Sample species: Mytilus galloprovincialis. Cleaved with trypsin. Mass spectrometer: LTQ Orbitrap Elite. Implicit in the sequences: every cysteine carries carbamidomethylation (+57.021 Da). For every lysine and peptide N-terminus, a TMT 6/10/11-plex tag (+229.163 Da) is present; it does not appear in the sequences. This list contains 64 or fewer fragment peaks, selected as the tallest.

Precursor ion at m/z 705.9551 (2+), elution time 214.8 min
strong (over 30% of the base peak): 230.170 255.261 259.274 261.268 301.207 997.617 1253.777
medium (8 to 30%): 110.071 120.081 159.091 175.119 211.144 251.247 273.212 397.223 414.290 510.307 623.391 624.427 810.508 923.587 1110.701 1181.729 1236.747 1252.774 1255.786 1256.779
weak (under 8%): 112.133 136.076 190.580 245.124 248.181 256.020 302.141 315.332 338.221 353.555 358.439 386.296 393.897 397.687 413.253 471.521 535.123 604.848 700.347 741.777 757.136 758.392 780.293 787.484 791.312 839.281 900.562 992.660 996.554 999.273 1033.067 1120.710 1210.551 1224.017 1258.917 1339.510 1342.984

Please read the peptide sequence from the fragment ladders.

The neutral mass is 1409.896 Da for the 2+ precursor at m/z 705.9551.

y ladder (C-terminus first), start = water + proton (19.018):
y1 175.119: +156.101 = R
y ion 787.484: +612.365 = an open gap
y ion 900.562: +113.078 = L/I
y ion 997.617: +97.055 = P
y ion 1110.701: +113.084 = L/I
From: last y ion; to: whole peptide (MH+); difference: 300.20 = A with the terminal +229.16

Reading the b ions from the N-terminus, with a proton (1.007) as the start:
b1 301.207: +300.200 = A with the terminal +229.16
b2 414.290: +113.083 = L/I
b4 624.427: +210.137 = tentatively L/I + P, order unknown
b5 810.508: +186.081 = W
b6 923.587: +113.079 = L/I

Given the precursor mass, the b ion at 923.587 and the y ion at 175.119 break bonds that are 313.20 apart: an open gap

Partial sequence: ALPLWL<gap 313.20>R. L stands for leucine or isoleucine, which have the same mass.

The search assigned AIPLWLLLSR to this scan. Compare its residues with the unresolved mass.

- LLS: calculated 313.200, observed 313.20
Calculated mass 1409.896 Da; observed 1409.896 Da.

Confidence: very high
Marked peaks: 175.119 (y1), 787.484 (y6), 900.562 (y7), 997.617 (y8), 1110.701 (y9), 301.207 (b1), 414.290 (b2), 624.427 (b4), 810.508 (b5), 923.587 (b6), 245.124 (y2-NH3), 273.212 (a1), 386.296 (a2), 397.223 (internal PLW), 413.253 (internal LWL), 510.307 (internal IPLW), 623.391 (internal PLWLL), 159.091 (W immonium), 230.170 (intact tag)